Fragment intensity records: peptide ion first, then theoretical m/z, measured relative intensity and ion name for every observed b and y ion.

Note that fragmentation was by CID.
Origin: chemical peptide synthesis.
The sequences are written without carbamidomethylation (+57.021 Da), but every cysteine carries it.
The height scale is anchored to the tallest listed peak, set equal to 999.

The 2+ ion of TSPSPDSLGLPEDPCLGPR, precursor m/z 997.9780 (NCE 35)
286.140	1	b3
329.193	11	y3
373.172	3	b4
442.277	3	y4
470.225	1	b5
585.251	10	b6
602.308	5	y5
662.340	1	y12++
672.284	6	b7
699.361	402	y6
705.856	4	y13++
785.368	47	b8
811.896	153	y15++
814.388	57	y7
842.389	11	b9
855.412	4	y16++
903.938	720	y17++
943.430	9	y8
947.454	42	y18++
955.473	337	b10
1040.483	999	y9
1052.526	2	b11
1153.567	64	y10
1181.568	27	b12
1210.589	268	y11
1296.595	198	b13
1323.673	33	y12
1393.648	3	b14
1410.705	55	y13
1525.732	7	y14
1553.679	3	b15
1622.784	37	y15
1666.763	18	b16
1709.816	9	y16
1723.784	4	b17
1806.869	4	y17

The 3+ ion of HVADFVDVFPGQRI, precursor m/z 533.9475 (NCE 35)
208.634	1	y3++
212.103	1	b4++
237.135	1	b2
237.145	1	y4++
285.637	442	b5++
285.672	442	y5++
288.203	13	y2
308.172	1	b3
335.171	24	b6++
359.206	179	y6++
392.685	29	b7++
408.740	22	y7++
416.262	18	y3
423.199	3	b4
442.219	420	b8++
466.253	37	y8++
473.283	93	y4
515.753	467	b9++
515.788	467	y9++
564.280	25	b10++
570.267	999	b5
570.336	999	y5
589.322	1	y10++
592.790	12	b11++
656.820	20	b12++
669.336	35	b6
682.354	5	y12++
717.404	199	y6
734.870	82	b13++
784.362	162	b7
816.473	9	y7
883.431	351	b8
931.500	23	y8
1030.499	136	b9
1030.568	136	y9

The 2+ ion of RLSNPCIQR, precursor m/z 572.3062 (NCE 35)
175.119	296	y1
236.137	8	b4++
270.192	74	b2
284.664	100	b5++
303.178	64	y2
337.176	34	y5++
357.224	90	b3
364.679	77	b6++
394.198	30	y6++
416.262	82	y3
421.221	48	b7++
471.267	945	b4
485.250	127	b8++
494.256	29	y8++
568.320	13	b5
576.292	5	y4
673.345	739	y5
728.351	363	b6
787.388	141	y6
841.435	616	b7
874.420	376	y7
969.493	999	b8
987.504	633	y8

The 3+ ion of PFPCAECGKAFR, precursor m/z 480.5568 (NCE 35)
175.119	1	y1
197.116	8	y3++
245.128	84	b2
261.163	1	y4++
322.187	3	y2
342.181	1	b3
369.689	10	y6++
393.224	6	y3
434.211	2	y7++
469.729	6	y8++
502.212	1	b4
524.223	1	b9++
549.745	8	y9++
559.742	1	b10++
573.249	3	b5
578.341	3	y5
598.271	999	y10++
633.276	1	b11++
671.805	25	y11++
702.292	3	b6
738.372	3	y6
862.322	1	b7
867.414	1	y7
919.344	1	b8
938.451	3	y8
1098.482	1	y9

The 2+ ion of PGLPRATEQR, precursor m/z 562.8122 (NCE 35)
175.119	60	y1
261.163	7	b5++
268.166	82	b3
302.656	3	y5++
303.178	744	y2
347.206	7	b7++
365.218	6	b4
380.707	8	y6++
429.233	59	y7++
432.220	21	y3
475.756	31	b9++
485.775	35	y8++
514.286	41	y9++
521.319	72	b5
533.268	71	y4
592.357	18	b6
604.305	79	y5
693.404	39	b7
760.406	8	y6
822.447	999	b8
857.459	19	y7
950.505	174	b9
970.543	5	y8
1027.564	1	y9

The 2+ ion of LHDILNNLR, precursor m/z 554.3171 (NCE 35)
175.119	8	y1
240.134	1	b4++
251.150	416	b2
288.203	17	y2
315.190	1	y5++
353.698	1	b6++
366.177	164	b3
402.246	30	y3
429.246	1	y7++
467.261	5	b8++
479.261	117	b4
497.775	464	y8++
516.289	142	y4
592.345	81	b5
629.373	223	y5
706.388	22	b6
742.457	204	y6
820.431	16	b7
857.484	999	y7
933.515	26	b8
994.543	4	y8

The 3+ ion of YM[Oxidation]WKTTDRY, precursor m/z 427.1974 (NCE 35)
182.081	40	y1
227.108	4	y3++
277.632	52	y4++
311.106	255	b2
313.144	99	b4++
328.156	88	y5++
338.182	66	y2
363.668	88	b5++
392.203	89	y6++
414.191	32	b6++
453.209	241	y3
471.705	17	b7++
485.243	999	y7++
497.185	96	b3
549.755	116	b8++
554.257	315	y4
558.761	595	y8++
625.280	175	b4
655.305	234	y5
726.328	11	b5
783.400	12	y6
827.376	1	b6
942.403	1	b7
969.479	1	y7

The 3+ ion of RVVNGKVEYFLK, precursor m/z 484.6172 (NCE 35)
128.592	1	b2++
147.113	192	y1
178.126	5	b3++
204.136	10	y3++
235.148	25	b4++
256.177	191	b2
260.197	282	y2
350.189	21	y5++
355.245	656	b3
377.240	475	b7++
399.723	251	y6++
407.265	170	y3
441.761	273	b8++
463.771	321	y7++
469.288	583	b4
492.282	85	y8++
523.293	245	b9++
526.310	500	b5
549.303	125	y9++
570.329	639	y4
596.827	284	b10++
598.837	86	y10++
648.372	38	y11++
653.369	281	b11++
654.405	999	b6
699.371	958	y5
753.473	110	b7
798.440	909	y6
882.516	63	b8
926.535	7	y7
983.556	9	y8
1045.579	11	b9
1097.599	8	y9
1192.647	2	b10
1196.667	3	y10

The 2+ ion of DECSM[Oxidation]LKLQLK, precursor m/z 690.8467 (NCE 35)
245.077	39	b2
260.197	147	y2
315.221	8	y5++
388.255	106	y3
405.107	109	b3
445.281	38	y7++
488.797	54	y8++
492.139	19	b4
497.223	16	b8++
501.340	473	y4
561.252	56	b9++
568.812	672	y9++
629.434	297	y5
633.333	999	y10++
639.175	128	b5
742.519	237	y6
752.259	169	b6
880.354	54	b7
889.554	105	y7
976.586	314	y8
993.438	294	b8
1121.497	309	b9
1136.617	86	y9
1234.581	291	b10